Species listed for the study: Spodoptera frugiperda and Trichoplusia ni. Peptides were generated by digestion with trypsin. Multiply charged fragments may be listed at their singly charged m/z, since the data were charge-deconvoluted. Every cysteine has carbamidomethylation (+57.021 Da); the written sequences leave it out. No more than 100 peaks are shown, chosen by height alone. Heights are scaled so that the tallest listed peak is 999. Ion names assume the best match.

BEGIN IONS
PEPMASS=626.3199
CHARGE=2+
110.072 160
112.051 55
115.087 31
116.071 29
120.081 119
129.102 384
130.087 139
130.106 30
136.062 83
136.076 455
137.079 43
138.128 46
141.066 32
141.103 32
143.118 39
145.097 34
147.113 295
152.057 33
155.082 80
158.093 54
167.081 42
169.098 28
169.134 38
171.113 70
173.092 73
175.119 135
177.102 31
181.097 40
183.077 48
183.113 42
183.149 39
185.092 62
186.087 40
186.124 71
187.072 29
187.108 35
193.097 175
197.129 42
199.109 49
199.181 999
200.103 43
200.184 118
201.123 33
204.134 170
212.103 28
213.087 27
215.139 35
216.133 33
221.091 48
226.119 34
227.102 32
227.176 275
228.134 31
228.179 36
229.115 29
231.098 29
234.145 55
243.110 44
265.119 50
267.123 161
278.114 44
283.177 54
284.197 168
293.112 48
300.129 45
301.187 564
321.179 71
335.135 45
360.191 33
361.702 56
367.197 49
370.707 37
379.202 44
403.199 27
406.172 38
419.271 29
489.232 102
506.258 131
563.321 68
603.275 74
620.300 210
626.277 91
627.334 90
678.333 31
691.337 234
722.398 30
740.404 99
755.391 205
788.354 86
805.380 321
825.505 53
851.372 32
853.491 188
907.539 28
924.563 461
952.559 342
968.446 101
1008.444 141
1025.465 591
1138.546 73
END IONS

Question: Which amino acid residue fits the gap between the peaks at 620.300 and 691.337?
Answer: The residue mass of alanine (A) is 71.037, which matches the gap of 71.037.

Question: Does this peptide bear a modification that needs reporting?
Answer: None to report.

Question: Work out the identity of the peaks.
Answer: 147.113 y1 +K, 234.145 y2 +S, 321.179 y3 +S, 506.258 y5 +QG, 620.300 y6 +N, 691.337 y7 +A, 805.380 y8 +N, 968.446 y9 +Y, 1025.465 y10 +G, 1138.546 y11 +L, 227.176 b2 +LL, 284.197 b3 +G, 129.102 y1-H2O, 130.087 y1-NH3, 216.133 y2-H2O, 360.191 y4-H2O, 489.232 y5-NH3, 603.275 y6-NH3, 788.354 y8-NH3, 1008.444 y10-NH3, 199.181 a2, 143.118 int(LG-CO), 158.093 int(NA-CO), 171.113 int(LG), 186.087 int(NA), 193.097 int(GY-CO), 221.091 int(GY), 243.110 int(NQ), 278.114 int(YN), 300.129 int(NAN), 335.135 int(GYN), 406.172 int(GYNA), 136.076 imm Y, 130.106 y1-H2O 13C, 137.079 imm Y 13C, 200.184 a2 13C, 228.179 b2 13C

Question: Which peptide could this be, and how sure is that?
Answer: LLGYNANQGSSK 0.99

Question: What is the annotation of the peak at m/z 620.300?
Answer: The signal at m/z 620.300 corresponds to y6, namely the last 6 residues (NQGSSK), charge 1+.

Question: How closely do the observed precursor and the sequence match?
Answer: With a calculated m/z of 626.3200, the error comes to -0.2 ppm.